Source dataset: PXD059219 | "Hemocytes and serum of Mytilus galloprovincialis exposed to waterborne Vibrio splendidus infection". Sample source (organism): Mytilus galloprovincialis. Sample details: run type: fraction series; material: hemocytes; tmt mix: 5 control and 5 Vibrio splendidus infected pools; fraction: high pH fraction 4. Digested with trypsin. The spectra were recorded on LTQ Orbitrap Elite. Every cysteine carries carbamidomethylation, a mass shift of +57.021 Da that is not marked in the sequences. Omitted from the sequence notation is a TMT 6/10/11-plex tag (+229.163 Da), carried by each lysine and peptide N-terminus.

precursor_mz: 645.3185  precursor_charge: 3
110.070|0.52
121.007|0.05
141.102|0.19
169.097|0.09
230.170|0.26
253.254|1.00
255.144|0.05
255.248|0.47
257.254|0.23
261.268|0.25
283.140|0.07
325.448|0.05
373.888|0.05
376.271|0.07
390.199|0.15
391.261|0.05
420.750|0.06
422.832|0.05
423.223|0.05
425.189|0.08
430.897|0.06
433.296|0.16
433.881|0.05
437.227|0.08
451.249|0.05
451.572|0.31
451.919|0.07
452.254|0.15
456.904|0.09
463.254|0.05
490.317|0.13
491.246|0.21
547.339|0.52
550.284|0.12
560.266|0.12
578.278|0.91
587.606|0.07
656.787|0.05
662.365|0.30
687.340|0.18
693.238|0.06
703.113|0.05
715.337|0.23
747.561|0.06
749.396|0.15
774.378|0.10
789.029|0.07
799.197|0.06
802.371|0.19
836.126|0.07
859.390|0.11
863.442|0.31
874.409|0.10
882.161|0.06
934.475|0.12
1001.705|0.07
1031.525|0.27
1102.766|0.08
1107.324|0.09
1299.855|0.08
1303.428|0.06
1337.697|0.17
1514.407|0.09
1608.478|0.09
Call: CTSHSTPANSDGGGK - confident
Mods: only the fixed ones
Elemental formula: C72[13C]8H130N22[15N]2O29S
Share of listed intensity explained: 53%
Backbone bonds with an ion: 14 of 14
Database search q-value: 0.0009
Neutral mass: 1932.934 Da
Stretches of unproven order: none
Identified fragments:
110.070|0.52 = immonium H
121.007|0.05 = unknown
141.102|0.19 = PA-CO internal
169.097|0.09 = PA internal
230.170|0.26 = cleaved tag
253.254|1.00 = unknown
255.144|0.05 = unknown
255.248|0.47 = unknown
257.254|0.23 = unknown
261.268|0.25 = unknown
283.140|0.07 = PAN internal
325.448|0.05 = unknown
373.888|0.05 = unknown
376.271|0.07 = y1
390.199|0.15 = b1
391.261|0.05 = unknown
420.750|0.06 = unknown
422.832|0.05 = unknown
423.223|0.05 = unknown
425.189|0.08 = unknown
430.897|0.06 = unknown
433.296|0.16 = y2
433.881|0.05 = unknown
437.227|0.08 = unknown
451.249|0.05 = unknown
451.572|0.31 = unknown
451.919|0.07 = unknown
452.254|0.15 = unknown
456.904|0.09 = unknown
463.254|0.05 = a2
490.317|0.13 = y3
491.246|0.21 = b2
547.339|0.52 = y4
550.284|0.12 = a3
560.266|0.12 = b3-H2O
578.278|0.91 = b3
587.606|0.07 = unknown
656.787|0.05 = unknown
662.365|0.30 = y5
687.340|0.18 = a4
693.238|0.06 = unknown
703.113|0.05 = unknown
715.337|0.23 = b4
747.561|0.06 = unknown
749.396|0.15 = y6
774.378|0.10 = a5
789.029|0.07 = unknown
799.197|0.06 = unknown
802.371|0.19 = b5
836.126|0.07 = unknown
859.390|0.11 = unknown
863.442|0.31 = y7
874.409|0.10 = unknown
882.161|0.06 = unknown
934.475|0.12 = y8
1001.705|0.07 = unknown
1031.525|0.27 = y9
1102.766|0.08 = unknown
1107.324|0.09 = unknown
1299.855|0.08 = unknown
1303.428|0.06 = unknown
1337.697|0.17 = unknown
1514.407|0.09 = unknown
1608.478|0.09 = unknown